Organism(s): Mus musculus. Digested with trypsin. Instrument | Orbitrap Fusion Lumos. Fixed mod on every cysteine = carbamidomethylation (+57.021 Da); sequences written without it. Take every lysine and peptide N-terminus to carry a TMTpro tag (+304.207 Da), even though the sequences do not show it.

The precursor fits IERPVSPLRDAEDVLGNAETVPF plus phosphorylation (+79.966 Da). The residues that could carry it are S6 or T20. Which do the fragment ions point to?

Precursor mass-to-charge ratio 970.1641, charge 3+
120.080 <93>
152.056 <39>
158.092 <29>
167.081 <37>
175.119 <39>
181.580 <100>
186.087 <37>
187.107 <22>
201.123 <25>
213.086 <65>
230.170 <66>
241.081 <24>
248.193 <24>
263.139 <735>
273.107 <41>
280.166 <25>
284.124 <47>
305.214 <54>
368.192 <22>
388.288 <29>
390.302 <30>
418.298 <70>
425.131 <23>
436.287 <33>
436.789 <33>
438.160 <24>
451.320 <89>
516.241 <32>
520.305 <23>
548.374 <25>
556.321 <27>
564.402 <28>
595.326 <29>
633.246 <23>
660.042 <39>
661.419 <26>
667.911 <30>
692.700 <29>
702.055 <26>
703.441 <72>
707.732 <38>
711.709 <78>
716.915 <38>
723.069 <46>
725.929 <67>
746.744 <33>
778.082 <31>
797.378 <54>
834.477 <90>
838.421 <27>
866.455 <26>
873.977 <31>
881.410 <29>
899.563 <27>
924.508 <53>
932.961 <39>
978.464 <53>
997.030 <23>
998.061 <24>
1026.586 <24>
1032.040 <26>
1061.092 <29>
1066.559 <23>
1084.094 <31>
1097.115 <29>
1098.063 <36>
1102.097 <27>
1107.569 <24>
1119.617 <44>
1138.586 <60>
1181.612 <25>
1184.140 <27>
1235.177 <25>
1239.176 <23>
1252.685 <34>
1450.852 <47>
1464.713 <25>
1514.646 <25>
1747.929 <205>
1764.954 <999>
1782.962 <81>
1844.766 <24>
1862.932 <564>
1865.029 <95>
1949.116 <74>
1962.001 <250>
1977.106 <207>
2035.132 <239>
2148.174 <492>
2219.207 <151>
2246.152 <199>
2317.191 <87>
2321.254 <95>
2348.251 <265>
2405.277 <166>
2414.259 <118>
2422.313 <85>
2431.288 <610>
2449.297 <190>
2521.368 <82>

The site turns out to be S6: IERPVS(+79.97)PLRDAEDVLGNAETVPF. For b13+ at 1862.932, b14+ at 1962.001 and b17+ at 2246.152, S6 gives a match and placement on T20 gives none.

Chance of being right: 0.98
Peak assignments: 120.080 = Imm-F; 158.092 = internal-NA-CO; 186.087 = internal-NA; 201.123 = internal-TV; 263.139 = y2+; 305.214 = tag ion; 390.302 = a1+; 418.298 = b1+; 667.911 = b9-H3PO4++; 703.441 = b3+; 899.563 = b5+; 1066.559 = b6+; 1764.954 = b13-H3PO4+; 1862.932 = b13+; 1962.001 = b14+; 1977.106 = b15-H3PO4+; 2148.174 = b17-H3PO4+; 2219.207 = b18-H3PO4+; 2246.152 = b17+; 2317.191 = b18+; 2348.251 = b19-H3PO4+; 2449.297 = b20-H3PO4+